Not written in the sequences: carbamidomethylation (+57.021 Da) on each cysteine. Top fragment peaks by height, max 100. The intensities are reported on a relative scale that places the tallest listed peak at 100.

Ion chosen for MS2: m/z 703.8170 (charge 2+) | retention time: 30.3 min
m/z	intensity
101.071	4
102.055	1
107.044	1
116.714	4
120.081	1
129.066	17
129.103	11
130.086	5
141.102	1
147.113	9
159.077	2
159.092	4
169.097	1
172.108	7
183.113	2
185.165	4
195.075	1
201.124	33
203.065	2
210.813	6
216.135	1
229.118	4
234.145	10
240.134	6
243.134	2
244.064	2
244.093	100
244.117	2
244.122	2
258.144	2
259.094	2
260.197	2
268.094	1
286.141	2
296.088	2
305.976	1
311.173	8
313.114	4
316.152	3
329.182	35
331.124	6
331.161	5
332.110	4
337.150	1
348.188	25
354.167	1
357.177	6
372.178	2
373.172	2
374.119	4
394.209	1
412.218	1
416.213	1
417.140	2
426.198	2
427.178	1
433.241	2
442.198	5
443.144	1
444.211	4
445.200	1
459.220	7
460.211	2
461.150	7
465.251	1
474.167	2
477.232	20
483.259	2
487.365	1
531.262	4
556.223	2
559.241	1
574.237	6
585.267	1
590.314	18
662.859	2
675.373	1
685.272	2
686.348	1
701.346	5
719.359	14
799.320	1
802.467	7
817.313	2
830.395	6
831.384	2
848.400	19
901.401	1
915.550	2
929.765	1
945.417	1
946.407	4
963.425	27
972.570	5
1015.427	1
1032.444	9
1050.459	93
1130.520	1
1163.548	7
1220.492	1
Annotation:
147.11: y1+
234.15: y2+
348.19: y3+
477.23: y4+
590.31: y5+
719.36: y6+
848.40: y7+
963.43: y8+
1050.46: y9+
1163.55: y10+
129.07: b2+
244.09: b3+
357.18: b4+
444.21: b5+
559.24: b6+
129.10: y1-H2O+
130.09: y1-NH3+
216.14: y2-H2O+
331.16: y3-NH3+
459.22: y4-H2O+
701.35: y6-H2O+
830.40: y7-H2O+
945.42: y8-H2O+
946.41: y8-NH3+
1032.44: y9-H2O+
426.20: b5-H2O+
101.07: a2+
329.18: a4+
416.21: a5+
183.11: IS-H2O internal
201.12: IS internal
203.07: SD internal
229.12: DI internal
243.13: EL internal
259.09: EE internal
286.14: GDI internal
313.11: ENS-H2O internal
316.15: DIS internal
331.12: ENS internal
332.11: SDE internal
354.17: EEL-H2O internal
372.18: EEL internal
373.17: GDIS internal
374.12: DEE internal
461.15: SDEE internal
102.06: immonium E
Suggested sequence: AGDISDEELENSK
Reliability: near certain, 99%
PTMs: none | Intensity explained: 81% | Cleavages seen: 11 of 12 | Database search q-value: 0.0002 | Taxon: Clostridioides difficile

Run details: The sample comes from Clostridioides difficile 630. Conditions of this sample: strain: 630; material: spores; extract: total spore proteins, urea 8 M. The peptides result from digestion with trypsin. Note that the data were acquired on Q Exactive HF with HCD fragmentation.